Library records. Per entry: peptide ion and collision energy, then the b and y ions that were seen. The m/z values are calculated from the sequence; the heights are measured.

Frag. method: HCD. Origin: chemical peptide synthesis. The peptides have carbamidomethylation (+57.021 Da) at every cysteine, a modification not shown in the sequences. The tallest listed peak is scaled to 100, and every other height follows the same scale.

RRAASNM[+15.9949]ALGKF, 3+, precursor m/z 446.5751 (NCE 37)
157.11 5 [b(2)(2+)]; 166.09 85 [y(1)]; 294.18 17 [y(2)];
328.68 92 [b(6)(2+)]; 351.20 8 [y(3)]; 402.20 100 [b(7)(2+)];
437.72 78 [b(8)(2+)]; 494.26 20 [b(9)(2+)]; 522.77 31 [b(10)(2+)];
586.82 6 [b(11)(2+)]; 656.36 10 [b(6)]; 874.43 6 [b(8)]

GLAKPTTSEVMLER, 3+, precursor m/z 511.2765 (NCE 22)
171.11 11 [b(2)]; 175.12 6 [y(1)]; 242.15 4 [b(3)];
274.65 12 [y(4)(2+)]; 304.16 15 [y(2)]; 324.18 13 [y(5)(2+)];
378.72 1 [b(8)(2+)]; 388.70 1 [y(6)(2+)]; 417.25 47 [y(3)];
432.22 6 [y(7)(2+)]; 443.24 14 [b(9)(2+)]; 492.77 16 [b(10)(2+)];
548.29 100 [y(4)]; 558.29 2 [b(11)(2+)]; 568.35 2 [b(6)];
581.79 6 [y(10)(2+)]; 645.84 5 [y(11)(2+)]; 647.35 51 [y(5)];
669.39 14 [b(7)]; 679.36 1 [b(13)(2+)]; 681.36 32 [y(12)(2+)];
756.43 14 [b(8)]; 776.40 14 [y(6)]; 863.43 8 [y(7)];
885.47 57 [b(9)]; 984.54 18 [b(10)]; 1115.58 1 [b(11)];
1162.58 1 [y(10)]

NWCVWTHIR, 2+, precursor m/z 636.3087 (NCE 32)
175.12 18 [y(1)]; 288.20 9 [y(2)]; 301.13 25 [b(2)];
356.70 1 [y(5)(2+)]; 406.23 1 [y(6)(2+)]; 425.26 15 [y(3)];
461.16 23 [b(3)]; 486.25 9 [y(7)(2+)]; 526.31 29 [y(4)];
560.23 2 [b(4)]; 579.29 7 [y(8)(2+)]; 712.39 73 [y(5)];
746.31 1 [b(5)]; 811.46 55 [y(6)]; 847.36 1 [b(6)];
971.49 100 [y(7)]; 984.41 1 [b(7)]; 1157.57 1 [y(8)]

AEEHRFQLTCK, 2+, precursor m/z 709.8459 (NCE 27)
147.11 18 [y(1)]; 201.09 7 [b(2)]; 307.14 100 [y(2)];
408.19 69 [y(3)]; 449.71 12 [b(7)(2+)]; 467.19 10 [b(4)];
506.25 17 [b(8)(2+)]; 521.28 33 [y(4)]; 545.28 66 [y(8)(2+)];
556.78 24 [b(9)(2+)]; 609.81 94 [y(9)(2+)]; 623.29 40 [b(5)];
636.79 61 [b(10)(2+)]; 649.33 9 [y(5)]; 674.33 14 [y(10)(2+)];
770.36 19 [b(6)]; 796.40 18 [y(6)]; 898.42 53 [b(7)];
952.50 16 [y(7)]; 1011.50 58 [b(8)]; 1112.55 51 [b(9)];
1272.58 10 [b(10)]

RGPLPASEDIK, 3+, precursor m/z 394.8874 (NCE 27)
147.11 14 [y(1)]; 156.09 5 [b(3)(2+)]; 214.13 39 [b(2)];
260.20 27 [y(2)]; 261.16 5 [b(5)(2+)]; 296.15 1 [y(5)(2+)];
296.68 1 [b(6)(2+)]; 311.18 11 [b(3)]; 375.22 5 [y(3)];
380.20 21 [y(7)(2+)]; 424.27 100 [b(4)]; 504.27 9 [y(4)];
591.30 27 [y(5)]; 662.34 30 [y(6)]; 679.39 1 [b(7)];
759.39 24 [y(7)]; 923.46 1 [b(9)]

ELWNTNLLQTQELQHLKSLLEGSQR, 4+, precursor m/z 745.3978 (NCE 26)
175.12 4 [y(1)]; 243.13 39 [b(2)]; 303.18 2 [y(2)];
345.18 2 [y(6)(2+)]; 390.21 3 [y(3)]; 429.21 9 [b(3)];
447.23 28 [y(4)]; 503.62 2 [y(13)(3+)]; 509.29 9 [y(9)(2+)];
543.26 5 [b(4)]; 546.64 2 [y(14)(3+)]; 565.83 5 [y(10)(2+)];
576.27 32 [y(5)]; 589.32 5 [y(15)(3+)]; 623.01 18 [y(16)(3+)];
634.36 25 [y(11)(2+)]; 644.30 6 [b(5)]; 665.69 24 [y(17)(3+)];
689.36 30 [y(6)]; 697.37 10 [b(17)(3+)]; 698.39 16 [y(12)(2+)];
703.39 45 [y(18)(3+)]; 741.08 23 [y(19)(3+)]; 754.93 20 [y(13)(2+)];
758.35 7 [b(6)]; 779.10 53 [y(20)(3+)]; 801.77 8 [b(20)(3+)];
802.44 8 [y(7)]; 812.78 76 [y(21)(3+)]; 819.45 37 [y(14)(2+)];
844.79 25 [b(21)(3+)]; 850.79 76 [y(22)(3+)]; 863.79 2 [b(22)(3+)];
871.43 13 [b(7)]; 883.48 36 [y(15)(2+)]; 889.47 26 [y(8)];
892.80 1 [b(23)(3+)]; 912.82 74 [y(23)(3+)]; 934.01 100 [y(16)(2+)];
950.51 5 [y(24)(3+)]; 981.51 5 [b(16)(2+)]; 998.03 82 [y(17)(2+)];
1017.57 9 [y(9)]; 1045.56 6 [b(17)(2+)]; 1054.58 55 [y(18)(2+)];
1111.12 13 [y(19)(2+)]; 1130.65 3 [y(10)]; 1168.14 15 [y(20)(2+)];
1218.66 11 [y(21)(2+)]; 1267.71 4 [y(11)]; 1275.69 2 [y(22)(2+)]

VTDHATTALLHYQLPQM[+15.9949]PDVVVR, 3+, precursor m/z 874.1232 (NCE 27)
175.12 10 [y(1)]; 201.12 5 [b(2)]; 453.21 13 [b(4)];
472.32 15 [y(4)]; 524.25 20 [b(5)]; 528.78 31 [y(9)(2+)];
580.81 33 [b(11)(2+)]; 585.32 3 [y(10)(2+)]; 625.29 6 [b(6)];
662.34 27 [b(12)(2+)]; 684.40 16 [y(6)]; 726.37 86 [b(13)(2+)];
782.91 91 [b(14)(2+)]; 799.41 12 [y(13)(2+)]; 831.44 4 [b(15)(2+)];
831.44 4 [y(7)]; 895.47 5 [b(16)(2+)]; 910.46 13 [b(9)];
959.50 5 [y(8)]; 968.98 6 [b(17)(2+)]; 998.54 4 [y(17)(2+)];
1023.55 23 [b(10)]; 1049.06 23 [y(18)(2+)]; 1056.55 100 [y(9)];
1075.02 5 [b(19)(2+)]; 1084.58 28 [y(19)(2+)]; 1160.61 9 [b(11)];
1169.63 21 [y(10)]; 1210.62 5 [y(21)(2+)]; 1297.69 5 [y(11)];
1460.76 6 [y(12)]; 1564.81 9 [b(14)]

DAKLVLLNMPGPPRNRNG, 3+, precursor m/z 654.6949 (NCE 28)
187.07 8 [b(2)]; 315.17 15 [b(3)]; 428.25 27 [b(4)];
482.76 8 [y(9)(2+)]; 527.32 13 [b(5)]; 548.28 7 [y(10)(2+)];
605.30 24 [y(11)(2+)]; 661.84 36 [y(12)(2+)]; 718.38 78 [y(13)(2+)];
767.92 100 [y(14)(2+)]; 824.46 69 [y(15)(2+)]